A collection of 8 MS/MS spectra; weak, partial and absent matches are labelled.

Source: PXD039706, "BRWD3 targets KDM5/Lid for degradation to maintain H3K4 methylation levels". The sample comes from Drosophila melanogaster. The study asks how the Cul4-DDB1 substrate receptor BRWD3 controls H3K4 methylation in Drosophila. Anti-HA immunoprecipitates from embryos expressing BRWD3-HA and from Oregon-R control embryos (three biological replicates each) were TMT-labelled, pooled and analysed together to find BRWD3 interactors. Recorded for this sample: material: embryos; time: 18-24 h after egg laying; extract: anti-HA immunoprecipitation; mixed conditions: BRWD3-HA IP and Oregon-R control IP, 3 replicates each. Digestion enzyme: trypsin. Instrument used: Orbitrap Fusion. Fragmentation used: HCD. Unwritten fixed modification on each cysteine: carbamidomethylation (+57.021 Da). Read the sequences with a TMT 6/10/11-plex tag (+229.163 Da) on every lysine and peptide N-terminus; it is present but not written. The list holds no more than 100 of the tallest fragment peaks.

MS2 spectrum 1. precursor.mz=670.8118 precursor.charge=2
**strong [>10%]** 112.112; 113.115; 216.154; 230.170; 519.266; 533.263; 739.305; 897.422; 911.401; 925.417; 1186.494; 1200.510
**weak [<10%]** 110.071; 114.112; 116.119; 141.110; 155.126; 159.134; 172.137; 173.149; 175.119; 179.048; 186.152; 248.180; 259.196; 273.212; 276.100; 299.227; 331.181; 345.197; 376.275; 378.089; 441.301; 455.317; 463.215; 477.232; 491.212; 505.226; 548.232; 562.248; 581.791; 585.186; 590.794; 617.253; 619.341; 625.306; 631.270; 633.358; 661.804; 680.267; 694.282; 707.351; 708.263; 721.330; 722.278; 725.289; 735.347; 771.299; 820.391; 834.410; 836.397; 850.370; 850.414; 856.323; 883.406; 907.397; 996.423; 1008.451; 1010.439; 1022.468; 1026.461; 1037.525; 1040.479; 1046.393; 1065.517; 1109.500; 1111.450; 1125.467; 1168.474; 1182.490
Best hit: none found

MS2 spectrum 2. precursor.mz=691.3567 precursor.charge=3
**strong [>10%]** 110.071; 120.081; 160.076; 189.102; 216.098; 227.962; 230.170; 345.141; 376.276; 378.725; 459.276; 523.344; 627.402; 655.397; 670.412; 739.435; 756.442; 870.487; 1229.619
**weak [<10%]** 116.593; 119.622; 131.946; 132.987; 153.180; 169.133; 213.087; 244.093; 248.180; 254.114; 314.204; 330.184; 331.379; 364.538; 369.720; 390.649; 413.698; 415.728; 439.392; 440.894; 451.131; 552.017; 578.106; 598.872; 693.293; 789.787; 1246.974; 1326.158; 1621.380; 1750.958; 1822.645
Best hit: unassigned

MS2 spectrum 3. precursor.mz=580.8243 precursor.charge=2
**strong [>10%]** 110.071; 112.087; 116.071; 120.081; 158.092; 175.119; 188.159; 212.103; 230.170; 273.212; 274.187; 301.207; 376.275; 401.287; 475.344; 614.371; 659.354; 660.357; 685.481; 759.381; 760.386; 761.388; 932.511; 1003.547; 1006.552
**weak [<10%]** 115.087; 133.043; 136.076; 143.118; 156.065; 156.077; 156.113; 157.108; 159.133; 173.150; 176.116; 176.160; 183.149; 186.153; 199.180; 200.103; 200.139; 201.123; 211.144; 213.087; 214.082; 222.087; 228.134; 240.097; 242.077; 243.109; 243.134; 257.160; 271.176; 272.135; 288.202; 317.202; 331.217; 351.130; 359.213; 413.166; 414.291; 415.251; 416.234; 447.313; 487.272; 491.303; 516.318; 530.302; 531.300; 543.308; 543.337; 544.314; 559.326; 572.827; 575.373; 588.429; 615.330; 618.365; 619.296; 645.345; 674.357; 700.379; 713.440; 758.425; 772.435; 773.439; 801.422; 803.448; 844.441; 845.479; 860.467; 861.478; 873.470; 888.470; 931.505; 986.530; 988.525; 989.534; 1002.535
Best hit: SQAELEVR [0.30]
Fragment ions:
  112.087 Imm-R-NH3
  157.108 y1-H2O+
  158.092 y1-NH3+
  175.119 y1+
  230.170 cleaved tag
  257.160 y2-NH3+
  274.187 y2+
  317.202 b1+
  516.318 y4+
  645.345 b4+
  758.425 b5+
  844.441 y7+
  986.530 b7+

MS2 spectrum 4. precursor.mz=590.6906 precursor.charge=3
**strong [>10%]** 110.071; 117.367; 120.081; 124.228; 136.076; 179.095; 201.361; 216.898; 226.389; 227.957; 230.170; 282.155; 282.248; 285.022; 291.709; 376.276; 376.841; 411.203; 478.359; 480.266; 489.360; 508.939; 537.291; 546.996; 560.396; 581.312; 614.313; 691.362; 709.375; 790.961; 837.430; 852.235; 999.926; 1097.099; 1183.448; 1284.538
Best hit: SYTQQLFLALK [0.98]
Formula: C78[13C]8H138N16[15N]2O21 | Matched intensity: 49% | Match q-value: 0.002
Fragment ions:
  120.081 Imm-F
  136.076 Imm-Y
  230.170 cleaved tag
  376.276 y1+
  480.266 b2+
  489.360 y2+
  560.396 y3+
  581.312 b3+
  691.362 b4-H2O+
  709.375 b4+
  837.430 b5+

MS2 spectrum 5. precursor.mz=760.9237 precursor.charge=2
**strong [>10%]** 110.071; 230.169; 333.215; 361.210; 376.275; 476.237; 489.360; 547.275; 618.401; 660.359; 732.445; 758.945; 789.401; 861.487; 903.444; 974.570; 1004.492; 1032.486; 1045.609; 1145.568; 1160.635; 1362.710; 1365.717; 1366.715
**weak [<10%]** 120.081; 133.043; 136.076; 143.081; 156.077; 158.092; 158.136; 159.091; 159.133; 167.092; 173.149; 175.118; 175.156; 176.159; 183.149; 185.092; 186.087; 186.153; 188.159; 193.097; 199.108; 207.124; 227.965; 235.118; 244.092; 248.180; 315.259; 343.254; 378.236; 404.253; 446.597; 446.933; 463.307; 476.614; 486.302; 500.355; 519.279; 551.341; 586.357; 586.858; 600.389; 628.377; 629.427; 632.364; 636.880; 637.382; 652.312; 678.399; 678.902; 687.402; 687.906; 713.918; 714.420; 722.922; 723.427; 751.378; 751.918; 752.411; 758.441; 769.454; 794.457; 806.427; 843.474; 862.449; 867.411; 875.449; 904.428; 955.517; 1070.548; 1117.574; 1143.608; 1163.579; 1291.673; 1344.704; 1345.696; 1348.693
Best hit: LADMEDLAGK [0.40]
Fragment ions:
  230.169 cleaved tag
  315.259 a1+
  343.254 b1+
  376.275 y1+
  600.389 y4-NH3+
  632.364 a4+
  660.359 b4+
  732.445 y5+
  751.918 precursor-H2O++
  752.411 precursor-NH3++
  789.401 b5+
  843.474 y6-H2O+
  861.487 y6+
  904.428 b6+
  1070.548 b8-H2O+
  1117.574 a9+
  1145.568 b9+

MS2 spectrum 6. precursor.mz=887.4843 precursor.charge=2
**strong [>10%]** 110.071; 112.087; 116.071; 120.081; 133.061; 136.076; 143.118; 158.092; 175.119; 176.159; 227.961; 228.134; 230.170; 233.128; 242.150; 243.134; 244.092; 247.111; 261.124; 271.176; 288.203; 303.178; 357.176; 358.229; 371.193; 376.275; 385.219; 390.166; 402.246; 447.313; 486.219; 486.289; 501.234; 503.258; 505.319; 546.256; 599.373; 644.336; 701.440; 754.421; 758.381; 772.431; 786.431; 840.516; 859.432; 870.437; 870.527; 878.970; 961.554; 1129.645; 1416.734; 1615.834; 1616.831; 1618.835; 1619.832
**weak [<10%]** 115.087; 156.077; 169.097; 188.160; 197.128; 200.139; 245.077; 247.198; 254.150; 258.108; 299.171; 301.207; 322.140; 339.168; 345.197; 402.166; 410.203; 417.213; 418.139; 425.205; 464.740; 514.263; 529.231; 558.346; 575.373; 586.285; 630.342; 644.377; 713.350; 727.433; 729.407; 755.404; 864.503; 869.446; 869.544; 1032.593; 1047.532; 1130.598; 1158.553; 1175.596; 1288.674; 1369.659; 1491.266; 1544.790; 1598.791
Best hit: QQLNTCLIRDAGR [0.45]
Fragment ions:
  112.087 Imm-R-NH3
  158.092 y1-NH3+
  175.119 y1+
  230.170 cleaved tag
  303.178 y3+
  358.229 b1+
  486.289 b2+
  599.373 b3+
  878.970 precursor-NH3++
  1175.596 y10+
  1288.674 y11+
  1416.734 y12+

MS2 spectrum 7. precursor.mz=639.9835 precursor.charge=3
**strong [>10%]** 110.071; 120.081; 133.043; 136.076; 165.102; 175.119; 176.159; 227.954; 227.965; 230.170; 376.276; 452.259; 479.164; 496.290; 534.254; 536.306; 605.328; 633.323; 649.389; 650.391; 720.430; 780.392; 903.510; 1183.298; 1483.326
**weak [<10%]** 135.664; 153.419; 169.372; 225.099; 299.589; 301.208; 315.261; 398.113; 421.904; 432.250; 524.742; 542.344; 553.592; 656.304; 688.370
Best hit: CGSVFCGSNAICK [0.98]
Formula: C74[13C]8H134N20[15N]2O24S3 | Matched intensity: 49% | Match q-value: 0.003
Fragment ions:
  120.081 Imm-F
  133.043 Imm-C(cam)
  230.170 cleaved tag
  376.276 y1+
  534.254 b3+
  536.306 y2+
  605.328 a4+
  633.323 b4+
  649.389 y3+
  720.430 y4+
  780.392 b5+

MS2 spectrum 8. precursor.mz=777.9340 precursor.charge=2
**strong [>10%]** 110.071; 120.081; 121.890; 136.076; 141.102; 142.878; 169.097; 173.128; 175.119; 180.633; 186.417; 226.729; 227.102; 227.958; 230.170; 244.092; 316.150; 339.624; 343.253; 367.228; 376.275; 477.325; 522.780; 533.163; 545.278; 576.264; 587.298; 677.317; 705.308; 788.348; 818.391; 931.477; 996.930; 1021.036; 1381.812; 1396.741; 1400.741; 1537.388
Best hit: ACDELIFTK [0.90]
Formula: C64[13C]8H117N13[15N]2O20S | Matched intensity: 39% | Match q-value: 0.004
Fragment ions:
  120.081 Imm-F
  230.170 cleaved tag
  376.275 y1+
  477.325 y2+
  576.264 b3+
  677.317 a4+
  705.308 b4+
  818.391 b5+
  931.477 b6+